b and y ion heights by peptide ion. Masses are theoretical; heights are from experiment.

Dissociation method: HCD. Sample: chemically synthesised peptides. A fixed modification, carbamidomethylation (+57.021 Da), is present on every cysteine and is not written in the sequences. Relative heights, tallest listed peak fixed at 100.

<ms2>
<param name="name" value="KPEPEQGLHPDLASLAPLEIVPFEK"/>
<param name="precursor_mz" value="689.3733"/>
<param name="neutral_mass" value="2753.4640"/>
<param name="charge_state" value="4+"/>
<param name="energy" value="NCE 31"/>
<peaks>
  <Peak mz="147.1128" abundance="7" ion="y1"/>
  <Peak mz="276.1554" abundance="5" ion="y2"/>
  <Peak mz="423.2238" abundance="4" ion="y3"/>
  <Peak mz="520.2766" abundance="84" ion="y4"/>
  <Peak mz="536.3079" abundance="82" ion="y9(2+)"/>
  <Peak mz="571.8264" abundance="6" ion="y10(2+)"/>
  <Peak mz="594.3124" abundance="3" ion="b17(3+)"/>
  <Peak mz="619.3450" abundance="31" ion="y5"/>
  <Peak mz="671.3435" abundance="4" ion="b12(2+)"/>
  <Peak mz="706.8621" abundance="13" ion="b13(2+)"/>
  <Peak mz="732.4291" abundance="34" ion="y6"/>
  <Peak mz="750.3781" abundance="45" ion="b14(2+)"/>
  <Peak mz="806.9201" abundance="44" ion="b15(2+)"/>
  <Peak mz="842.4387" abundance="100" ion="b16(2+)"/>
  <Peak mz="861.4716" abundance="53" ion="y7"/>
  <Peak mz="947.5071" abundance="6" ion="b18(2+)"/>
  <Peak mz="974.5557" abundance="23" ion="y8"/>
  <Peak mz="1012.0284" abundance="9" ion="b19(2+)"/>
  <Peak mz="1071.6085" abundance="33" ion="y9"/>
</peaks>
</ms2>

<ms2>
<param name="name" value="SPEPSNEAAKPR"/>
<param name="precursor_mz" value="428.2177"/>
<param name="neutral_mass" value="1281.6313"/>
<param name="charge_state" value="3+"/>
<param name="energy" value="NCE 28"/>
<peaks>
  <Peak mz="175.1190" abundance="2" ion="y1"/>
  <Peak mz="185.0921" abundance="17" ion="b2"/>
  <Peak mz="271.6741" abundance="5" ion="y5(2+)"/>
  <Peak mz="272.1717" abundance="8" ion="y2"/>
  <Peak mz="314.1347" abundance="9" ion="b3"/>
  <Peak mz="336.1954" abundance="2" ion="y6(2+)"/>
  <Peak mz="393.2169" abundance="6" ion="y7(2+)"/>
  <Peak mz="400.2667" abundance="4" ion="y3"/>
  <Peak mz="436.7329" abundance="8" ion="y8(2+)"/>
  <Peak mz="471.3038" abundance="6" ion="y4"/>
  <Peak mz="485.2592" abundance="100" ion="y9(2+)"/>
  <Peak mz="542.3409" abundance="5" ion="y5"/>
  <Peak mz="549.7805" abundance="15" ion="y10(2+)"/>
  <Peak mz="598.3069" abundance="4" ion="y11(2+)"/>
  <Peak mz="872.4584" abundance="2" ion="y8"/>
</peaks>
</ms2>

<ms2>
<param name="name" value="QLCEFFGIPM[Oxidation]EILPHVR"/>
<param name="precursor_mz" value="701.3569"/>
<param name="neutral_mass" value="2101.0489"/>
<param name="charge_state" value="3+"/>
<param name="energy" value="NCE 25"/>
<peaks>
  <Peak mz="175.1190" abundance="2" ion="y1"/>
  <Peak mz="242.1499" abundance="3" ion="b2"/>
  <Peak mz="254.6532" abundance="2" ion="y4(2+)"/>
  <Peak mz="274.1874" abundance="1" ion="y2"/>
  <Peak mz="311.1952" abundance="1" ion="y5(2+)"/>
  <Peak mz="367.7372" abundance="1" ion="y6(2+)"/>
  <Peak mz="402.1806" abundance="1" ion="b3"/>
  <Peak mz="411.2463" abundance="1" ion="y3"/>
  <Peak mz="432.2585" abundance="1" ion="y7(2+)"/>
  <Peak mz="505.7762" abundance="1" ion="y8(2+)"/>
  <Peak mz="508.2990" abundance="15" ion="y4"/>
  <Peak mz="531.2231" abundance="2" ion="b4"/>
  <Peak mz="554.3026" abundance="100" ion="y9(2+)"/>
  <Peak mz="610.8446" abundance="2" ion="y10(2+)"/>
  <Peak mz="621.3831" abundance="6" ion="y5"/>
  <Peak mz="639.3553" abundance="5" ion="y11(2+)"/>
  <Peak mz="678.2916" abundance="2" ion="b5"/>
  <Peak mz="712.8896" abundance="7" ion="y12(2+)"/>
  <Peak mz="734.4672" abundance="3" ion="y6"/>
  <Peak mz="786.4238" abundance="5" ion="y13(2+)"/>
  <Peak mz="825.3600" abundance="1" ion="b6"/>
  <Peak mz="850.9451" abundance="3" ion="y14(2+)"/>
  <Peak mz="863.5098" abundance="5" ion="y7"/>
  <Peak mz="882.3815" abundance="7" ion="b7"/>
  <Peak mz="930.9604" abundance="5" ion="y15(2+)"/>
  <Peak mz="987.5024" abundance="1" ion="y16(2+)"/>
  <Peak mz="995.4655" abundance="9" ion="b8"/>
  <Peak mz="1010.5452" abundance="2" ion="y8"/>
  <Peak mz="1107.5979" abundance="13" ion="y9"/>
  <Peak mz="1239.5537" abundance="1" ion="b10"/>
  <Peak mz="1277.7035" abundance="1" ion="y11"/>
  <Peak mz="1368.5963" abundance="1" ion="b11"/>
</peaks>
</ms2>

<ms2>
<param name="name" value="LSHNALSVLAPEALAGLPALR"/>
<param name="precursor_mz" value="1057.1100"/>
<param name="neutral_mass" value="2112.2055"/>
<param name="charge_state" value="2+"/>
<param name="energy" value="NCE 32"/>
<peaks>
  <Peak mz="175.1190" abundance="11" ion="y1"/>
  <Peak mz="201.1234" abundance="2" ion="b2"/>
  <Peak mz="288.2030" abundance="2" ion="y2"/>
  <Peak mz="338.1823" abundance="17" ion="b3"/>
  <Peak mz="452.2252" abundance="20" ion="b4"/>
  <Peak mz="456.2929" abundance="23" ion="y4"/>
  <Peak mz="523.2623" abundance="57" ion="b5"/>
  <Peak mz="569.3770" abundance="3" ion="y5"/>
  <Peak mz="626.3984" abundance="8" ion="y6"/>
  <Peak mz="636.3464" abundance="34" ion="b6"/>
  <Peak mz="652.3539" abundance="3" ion="b13(2+)"/>
  <Peak mz="697.4355" abundance="7" ion="y7"/>
  <Peak mz="723.3784" abundance="19" ion="b7"/>
  <Peak mz="810.5196" abundance="3" ion="y8"/>
  <Peak mz="822.4468" abundance="20" ion="b8"/>
  <Peak mz="881.5567" abundance="8" ion="y9"/>
  <Peak mz="935.5309" abundance="23" ion="b9"/>
  <Peak mz="957.0520" abundance="4" ion="y19(2+)"/>
  <Peak mz="1006.5680" abundance="24" ion="b10"/>
  <Peak mz="1010.5993" abundance="2" ion="y10"/>
  <Peak mz="1107.6521" abundance="100" ion="y11"/>
  <Peak mz="1178.6892" abundance="60" ion="y12"/>
  <Peak mz="1232.6633" abundance="4" ion="b12"/>
  <Peak mz="1291.7732" abundance="62" ion="y13"/>
  <Peak mz="1303.7004" abundance="2" ion="b13"/>
  <Peak mz="1390.8417" abundance="21" ion="y14"/>
  <Peak mz="1477.8737" abundance="47" ion="y15"/>
  <Peak mz="1590.9578" abundance="20" ion="y16"/>
  <Peak mz="1661.9949" abundance="13" ion="y17"/>
  <Peak mz="1776.0378" abundance="10" ion="y18"/>
</peaks>
</ms2>

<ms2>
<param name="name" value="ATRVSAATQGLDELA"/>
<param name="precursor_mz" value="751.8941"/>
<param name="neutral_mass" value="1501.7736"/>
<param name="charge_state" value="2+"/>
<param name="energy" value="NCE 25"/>
<peaks>
  <Peak mz="173.0921" abundance="2" ion="b2"/>
  <Peak mz="203.1390" abundance="35" ion="y2"/>
  <Peak mz="329.1876" abundance="8" ion="b7(2+)"/>
  <Peak mz="329.1932" abundance="8" ion="b3"/>
  <Peak mz="332.1816" abundance="6" ion="y3"/>
  <Peak mz="428.2616" abundance="9" ion="b4"/>
  <Peak mz="443.7407" abundance="5" ion="b9(2+)"/>
  <Peak mz="447.2086" abundance="5" ion="y4"/>
  <Peak mz="472.2514" abundance="23" ion="b10(2+)"/>
  <Peak mz="528.7935" abundance="18" ion="b11(2+)"/>
  <Peak mz="560.2926" abundance="2" ion="y5"/>
  <Peak mz="586.3069" abundance="70" ion="b12(2+)"/>
  <Peak mz="617.3141" abundance="5" ion="y6"/>
  <Peak mz="650.8282" abundance="100" ion="b13(2+)"/>
  <Peak mz="657.3679" abundance="42" ion="b7"/>
  <Peak mz="707.3702" abundance="25" ion="b14(2+)"/>
  <Peak mz="745.3727" abundance="7" ion="y7"/>
  <Peak mz="758.4155" abundance="26" ion="b8"/>
  <Peak mz="846.4203" abundance="6" ion="y8"/>
  <Peak mz="886.4741" abundance="41" ion="b9"/>
  <Peak mz="917.4575" abundance="2" ion="y9"/>
  <Peak mz="943.4955" abundance="19" ion="b10"/>
  <Peak mz="988.4946" abundance="1" ion="y10"/>
  <Peak mz="1056.5796" abundance="33" ion="b11"/>
  <Peak mz="1171.6066" abundance="15" ion="b12"/>
  <Peak mz="1300.6492" abundance="38" ion="b13"/>
</peaks>
</ms2>

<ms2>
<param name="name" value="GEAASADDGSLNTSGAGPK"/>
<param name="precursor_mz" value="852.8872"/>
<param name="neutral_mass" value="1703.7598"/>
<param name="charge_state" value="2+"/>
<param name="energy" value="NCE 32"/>
<peaks>
  <Peak mz="147.1128" abundance="8" ion="y1"/>
  <Peak mz="187.0713" abundance="63" ion="b2"/>
  <Peak mz="244.1656" abundance="13" ion="y2"/>
  <Peak mz="258.1085" abundance="100" ion="b3"/>
  <Peak mz="301.1870" abundance="37" ion="y3"/>
  <Peak mz="329.1456" abundance="19" ion="b4"/>
  <Peak mz="372.2242" abundance="18" ion="y4"/>
  <Peak mz="416.1776" abundance="15" ion="b5"/>
  <Peak mz="429.2456" abundance="33" ion="y5"/>
  <Peak mz="516.2776" abundance="32" ion="y6"/>
  <Peak mz="617.3253" abundance="27" ion="y7"/>
  <Peak mz="731.3682" abundance="55" ion="y8"/>
  <Peak mz="844.4523" abundance="38" ion="y9"/>
  <Peak mz="931.4843" abundance="31" ion="y10"/>
  <Peak mz="988.5058" abundance="70" ion="y11"/>
  <Peak mz="1103.5327" abundance="62" ion="y12"/>
  <Peak mz="1218.5597" abundance="80" ion="y13"/>
  <Peak mz="1289.5968" abundance="60" ion="y14"/>
  <Peak mz="1376.6288" abundance="63" ion="y15"/>
  <Peak mz="1447.6659" abundance="10" ion="y16"/>
</peaks>
</ms2>

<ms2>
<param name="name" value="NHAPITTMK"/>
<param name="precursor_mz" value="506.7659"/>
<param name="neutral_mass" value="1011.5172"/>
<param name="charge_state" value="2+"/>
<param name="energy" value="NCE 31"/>
<peaks>
  <Peak mz="147.1128" abundance="20" ion="y1"/>
  <Peak mz="252.1091" abundance="100" ion="b2"/>
  <Peak mz="278.1533" abundance="11" ion="y2"/>
  <Peak mz="317.6690" abundance="1" ion="b6(2+)"/>
  <Peak mz="323.1462" abundance="50" ion="b3"/>
  <Peak mz="345.6964" abundance="1" ion="y6(2+)"/>
  <Peak mz="379.2010" abundance="12" ion="y3"/>
  <Peak mz="449.7444" abundance="26" ion="y8(2+)"/>
  <Peak mz="480.2487" abundance="18" ion="y4"/>
  <Peak mz="533.2831" abundance="4" ion="b5"/>
  <Peak mz="593.3327" abundance="3" ion="y5"/>
  <Peak mz="634.3307" abundance="2" ion="b6"/>
  <Peak mz="690.3855" abundance="93" ion="y6"/>
  <Peak mz="735.3784" abundance="5" ion="b7"/>
  <Peak mz="761.4226" abundance="76" ion="y7"/>
  <Peak mz="866.4189" abundance="2" ion="b8"/>
  <Peak mz="898.4815" abundance="1" ion="y8"/>
</peaks>
</ms2>

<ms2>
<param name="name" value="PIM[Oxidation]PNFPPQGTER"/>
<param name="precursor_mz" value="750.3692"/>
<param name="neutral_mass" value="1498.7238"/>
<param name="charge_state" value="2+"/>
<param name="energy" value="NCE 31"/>
<peaks>
  <Peak mz="175.1190" abundance="4" ion="y1"/>
  <Peak mz="211.1441" abundance="27" ion="b2"/>
  <Peak mz="344.1747" abundance="1" ion="y6(2+)"/>
  <Peak mz="358.1795" abundance="51" ion="b3"/>
  <Peak mz="392.7010" abundance="5" ion="y7(2+)"/>
  <Peak mz="462.2307" abundance="3" ion="y4"/>
  <Peak mz="569.2752" abundance="2" ion="b5"/>
  <Peak mz="571.7831" abundance="7" ion="y10(2+)"/>
  <Peak mz="645.3008" abundance="9" ion="y11(2+)"/>
  <Peak mz="687.3420" abundance="8" ion="y6"/>
  <Peak mz="716.3436" abundance="5" ion="b6"/>
  <Peak mz="784.3948" abundance="51" ion="y7"/>
  <Peak mz="931.4632" abundance="13" ion="y8"/>
  <Peak mz="1045.5061" abundance="6" ion="y9"/>
  <Peak mz="1142.5588" abundance="100" ion="y10"/>
  <Peak mz="1289.5942" abundance="5" ion="y11"/>
</peaks>
</ms2>

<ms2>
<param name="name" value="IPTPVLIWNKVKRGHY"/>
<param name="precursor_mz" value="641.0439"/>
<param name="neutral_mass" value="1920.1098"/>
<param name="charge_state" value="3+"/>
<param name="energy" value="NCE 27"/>
<peaks>
  <Peak mz="182.0812" abundance="19" ion="y1"/>
  <Peak mz="211.1441" abundance="15" ion="b2"/>
  <Peak mz="312.1918" abundance="12" ion="b3"/>
  <Peak mz="319.1401" abundance="1" ion="y2"/>
  <Peak mz="376.1616" abundance="1" ion="y3"/>
  <Peak mz="380.2166" abundance="1" ion="y6(2+)"/>
  <Peak mz="444.2641" abundance="1" ion="y7(2+)"/>
  <Peak mz="501.2856" abundance="2" ion="y8(2+)"/>
  <Peak mz="508.3130" abundance="2" ion="b5"/>
  <Peak mz="532.2626" abundance="2" ion="y4"/>
  <Peak mz="594.3253" abundance="5" ion="y9(2+)"/>
  <Peak mz="650.8673" abundance="7" ion="y10(2+)"/>
  <Peak mz="660.3576" abundance="3" ion="y5"/>
  <Peak mz="707.4093" abundance="15" ion="y11(2+)"/>
  <Peak mz="756.9435" abundance="9" ion="y12(2+)"/>
  <Peak mz="759.4260" abundance="3" ion="y6"/>
  <Peak mz="805.4699" abundance="100" ion="y13(2+)"/>
  <Peak mz="855.9938" abundance="40" ion="y14(2+)"/>
  <Peak mz="887.5210" abundance="2" ion="y7"/>
  <Peak mz="904.5201" abundance="35" ion="y15(2+)"/>
  <Peak mz="1001.5639" abundance="3" ion="y8"/>
  <Peak mz="1187.6432" abundance="2" ion="y9"/>
</peaks>
</ms2>

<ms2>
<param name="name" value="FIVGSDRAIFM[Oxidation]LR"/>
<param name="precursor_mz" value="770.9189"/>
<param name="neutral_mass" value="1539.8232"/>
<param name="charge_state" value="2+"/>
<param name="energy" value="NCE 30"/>
<peaks>
  <Peak mz="175.1190" abundance="56" ion="y1"/>
  <Peak mz="261.1598" abundance="55" ion="b2"/>
  <Peak mz="288.2030" abundance="12" ion="y2"/>
  <Peak mz="360.2282" abundance="4" ion="b3"/>
  <Peak mz="461.7682" abundance="100" ion="y7(2+)"/>
  <Peak mz="582.3068" abundance="7" ion="y4"/>
  <Peak mz="591.3084" abundance="4" ion="y10(2+)"/>
  <Peak mz="640.8427" abundance="6" ion="y11(2+)"/>
  <Peak mz="695.3909" abundance="4" ion="y5"/>
  <Peak mz="766.4280" abundance="15" ion="y6"/>
  <Peak mz="775.4097" abundance="8" ion="b7"/>
  <Peak mz="959.5309" abundance="13" ion="b9"/>
  <Peak mz="1106.5994" abundance="14" ion="b10"/>
  <Peak mz="1253.6348" abundance="7" ion="b11"/>
  <Peak mz="1366.7188" abundance="14" ion="b12"/>
</peaks>
</ms2>

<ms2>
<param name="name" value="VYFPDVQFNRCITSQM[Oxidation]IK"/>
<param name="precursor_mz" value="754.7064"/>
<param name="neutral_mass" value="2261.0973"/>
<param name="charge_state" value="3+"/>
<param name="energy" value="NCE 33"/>
<peaks>
  <Peak mz="147.1128" abundance="24" ion="y1"/>
  <Peak mz="260.1969" abundance="13" ion="y2"/>
  <Peak mz="263.1390" abundance="100" ion="b2"/>
  <Peak mz="407.2323" abundance="9" ion="y3"/>
  <Peak mz="410.2074" abundance="4" ion="b3"/>
  <Peak mz="535.2908" abundance="5" ion="y4"/>
  <Peak mz="622.3229" abundance="7" ion="y5"/>
  <Peak mz="633.8170" abundance="4" ion="b10(2+)"/>
  <Peak mz="633.8183" abundance="4" ion="y10(2+)"/>
  <Peak mz="707.3525" abundance="12" ion="y11(2+)"/>
  <Peak mz="723.3705" abundance="11" ion="y6"/>
  <Peak mz="771.3818" abundance="12" ion="y12(2+)"/>
  <Peak mz="820.8981" abundance="26" ion="b13(2+)"/>
  <Peak mz="820.9160" abundance="26" ion="y13(2+)"/>
  <Peak mz="836.4546" abundance="3" ion="y7"/>
  <Peak mz="849.4141" abundance="2" ion="b7"/>
  <Peak mz="878.4294" abundance="19" ion="y14(2+)"/>
  <Peak mz="926.9559" abundance="67" ion="y15(2+)"/>
  <Peak mz="996.4825" abundance="2" ion="b8"/>
  <Peak mz="996.4853" abundance="2" ion="y8"/>
  <Peak mz="1000.4901" abundance="20" ion="y16(2+)"/>
  <Peak mz="1082.0217" abundance="4" ion="y17(2+)"/>
</peaks>
</ms2>